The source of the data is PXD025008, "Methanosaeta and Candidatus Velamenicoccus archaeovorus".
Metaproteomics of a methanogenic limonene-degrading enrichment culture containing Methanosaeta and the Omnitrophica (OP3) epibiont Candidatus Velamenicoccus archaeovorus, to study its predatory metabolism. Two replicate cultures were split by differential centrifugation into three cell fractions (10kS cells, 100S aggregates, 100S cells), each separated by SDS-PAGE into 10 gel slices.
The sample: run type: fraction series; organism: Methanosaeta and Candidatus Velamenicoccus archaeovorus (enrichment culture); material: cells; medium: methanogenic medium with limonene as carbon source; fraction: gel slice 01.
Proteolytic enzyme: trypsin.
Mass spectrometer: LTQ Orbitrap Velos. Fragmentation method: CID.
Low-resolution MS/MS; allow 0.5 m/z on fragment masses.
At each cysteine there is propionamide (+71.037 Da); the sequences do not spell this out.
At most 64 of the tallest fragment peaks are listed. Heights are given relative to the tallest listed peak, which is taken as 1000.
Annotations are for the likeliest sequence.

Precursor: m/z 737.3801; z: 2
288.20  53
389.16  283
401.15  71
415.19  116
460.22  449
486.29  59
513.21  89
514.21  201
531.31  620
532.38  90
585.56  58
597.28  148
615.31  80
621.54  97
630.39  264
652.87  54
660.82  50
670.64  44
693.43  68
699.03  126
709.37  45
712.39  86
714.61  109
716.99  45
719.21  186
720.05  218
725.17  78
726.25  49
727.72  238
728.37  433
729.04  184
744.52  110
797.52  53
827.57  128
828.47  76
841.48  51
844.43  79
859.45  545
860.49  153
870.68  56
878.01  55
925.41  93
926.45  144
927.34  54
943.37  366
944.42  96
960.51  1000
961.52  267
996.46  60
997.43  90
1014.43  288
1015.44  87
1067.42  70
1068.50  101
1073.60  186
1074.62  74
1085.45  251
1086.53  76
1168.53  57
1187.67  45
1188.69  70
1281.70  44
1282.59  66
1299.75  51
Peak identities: 288.20 y2 | 389.16 y3 | 401.15 b4 | 460.22 y4 | 486.29 a5 | 513.21 y5-H2O | 514.21 b5 | 531.31 y5 | 532.38 y5+i | 597.28 b6-H2O | 615.31 b6 | 621.54 y12-H2O²⁺ | 630.39 y6 | 728.37 parent-H2O²⁺ | 744.52 y7 | 841.48 y8-H2O | 844.43 b8 | 859.45 y8 | 860.49 y8+i | 925.41 b9-H2O | 926.45 b9-NH3 | 927.34 b9-NH3+i | 943.37 b9 | 944.42 b9+i | 960.51 y9 | 961.52 y9+i | 996.46 b10-H2O | 997.43 b10-NH3 | 1014.43 b10 | 1015.44 b10+i | 1067.42 b11-H2O | 1068.50 b11-NH3 | 1073.60 y10 | 1074.62 y10+i | 1085.45 b11 | 1086.53 b11+i | 1168.53 b12-H2O | 1188.69 y11 | 1281.70 b13-H2O | 1282.59 b13-NH3 | 1299.75 b13
Assignment: VDADLTDNVAATIR
Est. probability: 99%
Mods: none
Elemental formula: C61H104N18O24
Error: -1.0 ppm
Bonds covered: 11 of 13
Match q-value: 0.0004
Residues whose order the peaks leave open: V1-A3